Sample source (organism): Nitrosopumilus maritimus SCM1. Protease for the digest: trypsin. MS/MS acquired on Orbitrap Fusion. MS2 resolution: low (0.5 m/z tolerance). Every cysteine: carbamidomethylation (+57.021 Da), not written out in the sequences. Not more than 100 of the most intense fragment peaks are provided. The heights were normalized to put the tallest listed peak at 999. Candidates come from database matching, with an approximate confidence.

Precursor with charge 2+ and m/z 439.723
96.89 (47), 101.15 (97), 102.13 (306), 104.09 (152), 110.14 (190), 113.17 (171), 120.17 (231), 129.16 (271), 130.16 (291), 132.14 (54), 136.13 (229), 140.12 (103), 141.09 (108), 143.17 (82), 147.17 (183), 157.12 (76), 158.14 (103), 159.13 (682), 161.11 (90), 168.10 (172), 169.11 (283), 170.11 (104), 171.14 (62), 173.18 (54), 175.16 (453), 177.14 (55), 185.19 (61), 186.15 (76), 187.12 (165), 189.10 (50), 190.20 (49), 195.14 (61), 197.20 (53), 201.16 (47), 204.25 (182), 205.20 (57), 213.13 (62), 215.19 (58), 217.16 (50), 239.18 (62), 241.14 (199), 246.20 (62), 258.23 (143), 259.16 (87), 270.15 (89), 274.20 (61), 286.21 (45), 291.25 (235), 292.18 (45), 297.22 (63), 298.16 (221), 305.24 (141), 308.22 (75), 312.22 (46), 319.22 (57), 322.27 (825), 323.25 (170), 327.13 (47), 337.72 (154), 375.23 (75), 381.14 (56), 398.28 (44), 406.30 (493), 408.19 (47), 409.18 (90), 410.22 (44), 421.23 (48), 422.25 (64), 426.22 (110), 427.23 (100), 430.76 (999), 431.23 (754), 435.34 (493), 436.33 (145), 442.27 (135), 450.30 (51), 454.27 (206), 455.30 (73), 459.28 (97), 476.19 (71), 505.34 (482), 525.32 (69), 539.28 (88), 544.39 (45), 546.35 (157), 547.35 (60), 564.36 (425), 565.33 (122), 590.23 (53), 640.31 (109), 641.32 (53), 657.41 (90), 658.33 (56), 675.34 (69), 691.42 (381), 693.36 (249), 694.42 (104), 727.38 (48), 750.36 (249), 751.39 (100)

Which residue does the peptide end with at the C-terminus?
Arginine, R.

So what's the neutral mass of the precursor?
Multiplying (m/z − 1.00728) by 2 gives a neutral mass of 877.431 Da.

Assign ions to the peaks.
precursor-H2O^2 at 430.76; y2 at 322.27; y3 at 435.34; y1 at 175.16; y4 at 564.36; b2-NH3 at 169.11; y5 at 693.36; y6 at 750.36; imm(F) at 120.17; b3-NH3 at 298.16; b2-H2O at 168.10; y4-H2O at 546.35; y3+i at 436.33; y2-NH3 at 305.24; y4+i at 565.33; b4-H2O at 426.22; y5+i at 694.42; a2 or y1-NH3 at 158.14; y6+i at 751.39; a1 at 101.15; b5-H2O at 539.28; y1-H2O at 157.12; b2 at 186.15; y5-H2O at 675.34; b3-H2O at 297.22

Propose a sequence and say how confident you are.
QGEEIFR
ID confidence: 0.99

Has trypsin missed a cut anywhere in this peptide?
None.

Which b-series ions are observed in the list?
b2.

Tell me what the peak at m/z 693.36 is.
The signal at m/z 693.36 corresponds to y5, namely the last 5 residues (EEIFR), charge 1+.